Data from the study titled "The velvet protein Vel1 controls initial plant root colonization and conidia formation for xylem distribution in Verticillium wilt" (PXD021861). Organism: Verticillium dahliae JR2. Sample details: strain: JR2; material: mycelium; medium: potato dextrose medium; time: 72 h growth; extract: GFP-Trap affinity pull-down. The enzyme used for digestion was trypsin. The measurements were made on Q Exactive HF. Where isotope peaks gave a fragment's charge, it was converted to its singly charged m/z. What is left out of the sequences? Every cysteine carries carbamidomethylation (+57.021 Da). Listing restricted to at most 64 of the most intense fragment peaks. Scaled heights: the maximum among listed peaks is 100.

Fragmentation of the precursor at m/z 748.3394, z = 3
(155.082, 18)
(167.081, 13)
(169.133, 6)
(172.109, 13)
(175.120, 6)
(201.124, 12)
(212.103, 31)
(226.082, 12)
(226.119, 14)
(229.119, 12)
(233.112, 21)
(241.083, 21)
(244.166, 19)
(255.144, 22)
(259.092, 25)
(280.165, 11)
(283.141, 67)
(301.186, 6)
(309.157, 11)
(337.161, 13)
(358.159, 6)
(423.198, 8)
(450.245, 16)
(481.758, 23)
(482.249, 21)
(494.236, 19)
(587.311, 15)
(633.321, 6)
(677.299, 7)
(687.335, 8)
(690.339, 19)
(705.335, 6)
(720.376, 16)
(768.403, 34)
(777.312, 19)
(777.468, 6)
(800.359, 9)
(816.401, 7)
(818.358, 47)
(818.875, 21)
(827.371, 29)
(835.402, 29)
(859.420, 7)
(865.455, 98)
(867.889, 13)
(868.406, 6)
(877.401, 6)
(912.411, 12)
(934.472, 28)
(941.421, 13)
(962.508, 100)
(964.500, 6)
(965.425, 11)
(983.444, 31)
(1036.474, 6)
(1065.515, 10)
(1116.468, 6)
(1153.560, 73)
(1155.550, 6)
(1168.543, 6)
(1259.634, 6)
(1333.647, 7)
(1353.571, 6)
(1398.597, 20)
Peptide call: PGGAPGGPGGPGATHDDGPTVEEVD
Match confidence: strong, 90%
Competing matches: none close
Bond coverage: 11 of 24
Taxon: Verticillium dahliae
Specificity: one end was not made by the enzyme
Order not shown by the fragments: P1-G2, P5-G7, P8-G10, P11-G12, A13-H15, G18-T20, V21-E22, V24-D25
Fragment ions: {"b2": 155.082, "b3": 212.103, "GAP internal": 226.119, "y2": 233.112, "a4": 255.144, "b4": 283.141, "PGGP internal": 309.157, "VEE internal": 358.159, "PGGPGG internal": 423.198, "b7": 494.236, "b10": 705.335, "b20-H2O 2+": 818.358, "b20 2+": 827.371, "b12": 859.420, "b21-H2O 2+": 867.889, "b22 2+": 941.421, "b15": 1168.543, "b17": 1398.597}